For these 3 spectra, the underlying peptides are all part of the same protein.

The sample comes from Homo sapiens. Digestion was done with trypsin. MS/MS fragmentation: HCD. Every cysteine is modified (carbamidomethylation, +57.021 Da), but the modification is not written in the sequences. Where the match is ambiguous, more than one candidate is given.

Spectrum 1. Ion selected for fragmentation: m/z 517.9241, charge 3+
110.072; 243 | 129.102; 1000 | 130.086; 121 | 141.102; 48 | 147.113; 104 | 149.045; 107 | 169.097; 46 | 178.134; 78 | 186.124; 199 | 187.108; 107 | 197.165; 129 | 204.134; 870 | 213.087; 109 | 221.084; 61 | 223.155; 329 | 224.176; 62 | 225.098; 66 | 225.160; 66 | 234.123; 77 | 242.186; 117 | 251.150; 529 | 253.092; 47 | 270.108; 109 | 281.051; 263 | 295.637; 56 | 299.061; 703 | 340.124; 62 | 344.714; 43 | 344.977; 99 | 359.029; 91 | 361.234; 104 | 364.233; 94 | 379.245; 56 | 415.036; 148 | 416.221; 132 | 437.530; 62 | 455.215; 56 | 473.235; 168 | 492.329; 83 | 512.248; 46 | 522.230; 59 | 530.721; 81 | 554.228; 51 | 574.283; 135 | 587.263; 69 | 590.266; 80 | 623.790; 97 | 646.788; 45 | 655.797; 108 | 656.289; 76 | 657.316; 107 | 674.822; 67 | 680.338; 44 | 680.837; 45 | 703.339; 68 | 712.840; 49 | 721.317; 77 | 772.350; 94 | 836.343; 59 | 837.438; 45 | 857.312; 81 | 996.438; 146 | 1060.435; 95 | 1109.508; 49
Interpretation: KLHISHDM(+15.99)TGPDGK
Confidence: secure
Explained peaks:
m/z 147.11: y1+
m/z 204.13: y2+
m/z 473.24: y5+
m/z 574.28: y6+
m/z 721.32: y7+
m/z 836.34: y8+
m/z 1060.44: y10+
m/z 530.72: y10++
m/z 587.26: y11++
m/z 655.80: y12++
m/z 437.53: y12+++
m/z 242.19: b2+
m/z 379.25: b3+
m/z 492.33: b4+
m/z 674.82: b12++
m/z 129.10: y1-H2O+
m/z 130.09: y1-NH3+
m/z 186.12: y2-H2O+
m/z 187.11: y2-NH3+
m/z 657.32: y7-CH4SO+
m/z 772.35: y8-CH4SO+
m/z 996.44: y10-CH4SO+
m/z 623.79: y12-CH4SO++
m/z 646.79: y12-H2O++
m/z 224.18: b2-H2O+
m/z 225.16: b2-NH3+
m/z 361.23: b3-H2O+
m/z 512.25: precursor-NH3+++
m/z 270.11: int GPD
m/z 340.12: int SHD
m/z 364.23: int LHI
m/z 110.07: immonium H

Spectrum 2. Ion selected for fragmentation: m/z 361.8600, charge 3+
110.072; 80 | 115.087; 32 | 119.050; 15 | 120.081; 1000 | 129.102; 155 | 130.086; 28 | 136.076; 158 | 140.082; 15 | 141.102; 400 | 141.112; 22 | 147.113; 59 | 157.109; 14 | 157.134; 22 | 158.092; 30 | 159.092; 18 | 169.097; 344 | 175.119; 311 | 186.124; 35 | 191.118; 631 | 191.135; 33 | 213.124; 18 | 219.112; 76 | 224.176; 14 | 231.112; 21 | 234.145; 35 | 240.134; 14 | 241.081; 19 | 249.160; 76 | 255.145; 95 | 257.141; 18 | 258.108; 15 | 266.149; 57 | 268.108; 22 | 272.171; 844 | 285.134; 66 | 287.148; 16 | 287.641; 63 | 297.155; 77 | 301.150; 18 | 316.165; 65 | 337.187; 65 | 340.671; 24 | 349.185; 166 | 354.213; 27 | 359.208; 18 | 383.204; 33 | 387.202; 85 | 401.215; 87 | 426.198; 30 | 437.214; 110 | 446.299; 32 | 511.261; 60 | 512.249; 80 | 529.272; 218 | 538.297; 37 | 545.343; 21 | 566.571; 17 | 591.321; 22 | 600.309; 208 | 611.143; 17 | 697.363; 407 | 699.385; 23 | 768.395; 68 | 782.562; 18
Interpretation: AFPAPAQEPR
Confidence: probable
Explained peaks:
m/z 175.12: y1+
m/z 272.17: y2+
m/z 401.22: y3+
m/z 529.27: y4+
m/z 600.31: y5+
m/z 697.36: y6+
m/z 349.19: y6++
m/z 768.40: y7+
m/z 219.11: b2+
m/z 316.17: b3+
m/z 387.20: b4+
m/z 157.11: y1-H2O+
m/z 158.09: y1-NH3+
m/z 255.15: y2-NH3+
m/z 383.20: y3-H2O+
m/z 511.26: y4-H2O+
m/z 512.25: y4-NH3+
m/z 340.67: y6-NH3++
m/z 191.12: a2+
m/z 359.21: a4+
m/z 141.10: int PA-CO
m/z 169.10: int PA
m/z 240.13: int APA
m/z 258.11: int QE
m/z 266.15: int PAP
m/z 297.16: int PAQ
m/z 337.19: int PAPA
m/z 426.20: int PAQE
m/z 120.08: immonium F

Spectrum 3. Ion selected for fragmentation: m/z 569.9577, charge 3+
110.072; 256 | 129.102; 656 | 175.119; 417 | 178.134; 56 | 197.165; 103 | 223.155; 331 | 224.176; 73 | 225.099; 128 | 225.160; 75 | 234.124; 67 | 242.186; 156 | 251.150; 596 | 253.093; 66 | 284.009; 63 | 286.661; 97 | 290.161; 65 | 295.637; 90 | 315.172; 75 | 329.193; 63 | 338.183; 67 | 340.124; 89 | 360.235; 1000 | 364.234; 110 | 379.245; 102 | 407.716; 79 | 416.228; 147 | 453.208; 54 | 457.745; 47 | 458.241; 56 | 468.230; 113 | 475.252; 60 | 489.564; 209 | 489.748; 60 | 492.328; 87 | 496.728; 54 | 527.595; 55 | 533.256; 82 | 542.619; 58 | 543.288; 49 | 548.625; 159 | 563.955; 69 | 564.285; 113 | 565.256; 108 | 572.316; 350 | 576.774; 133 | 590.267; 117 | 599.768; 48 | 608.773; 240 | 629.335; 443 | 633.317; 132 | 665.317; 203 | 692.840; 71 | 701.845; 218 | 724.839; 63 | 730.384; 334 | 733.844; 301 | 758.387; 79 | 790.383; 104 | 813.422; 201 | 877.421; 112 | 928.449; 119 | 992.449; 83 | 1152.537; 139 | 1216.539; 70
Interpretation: KLHISHDM(+15.99)TGPDGKR
Confidence: secure
Explained peaks:
m/z 175.12: y1+
m/z 360.24: y3+
m/z 572.32: y5+
m/z 286.66: y5++
m/z 629.34: y6+
m/z 315.17: y6++
m/z 730.38: y7+
m/z 877.42: y8+
m/z 992.45: y9+
m/z 496.73: y9++
m/z 565.26: y10++
m/z 1216.54: y11+
m/z 608.77: y11++
m/z 665.32: y12++
m/z 733.84: y13++
m/z 489.56: y13+++
m/z 790.38: y14++
m/z 242.19: b2+
m/z 379.25: b3+
m/z 492.33: b4+
m/z 416.23: b7++
m/z 489.75: b8++
m/z 458.24: y4-NH3+
m/z 813.42: y8-CH4SO+
m/z 928.45: y9-CH4SO+
m/z 533.26: y10-CH4SO++
m/z 1152.54: y11-CH4SO+
m/z 576.77: y11-CH4SO++
m/z 599.77: y11-H2O++
m/z 633.32: y12-CH4SO++
m/z 701.85: y13-CH4SO++
m/z 724.84: y13-H2O++
m/z 758.39: y14-CH4SO++
m/z 224.18: b2-H2O+
m/z 225.16: b2-NH3+
m/z 407.72: b7-NH3++
m/z 548.63: precursor-CH4SO+++
m/z 563.96: precursor-H2O+++
m/z 564.29: precursor-NH3+++
m/z 223.16: int LH-CO
m/z 225.10: int SH
m/z 251.15: int LH
m/z 253.09: int HD
m/z 338.18: int HIS
m/z 340.12: int SHD
m/z 364.23: int LHI
m/z 453.21: int ISHD
m/z 110.07: immonium H

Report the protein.
Homeobox protein Hox-B5 (HOXB5, P09067).

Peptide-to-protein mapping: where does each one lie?
AFPAPAQEPR (75-84), KLHISHDMTGPDGK (182-195), KLHISHDMTGPDGKR (182-196).

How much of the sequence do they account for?
25 of the 269 residues, or 9%.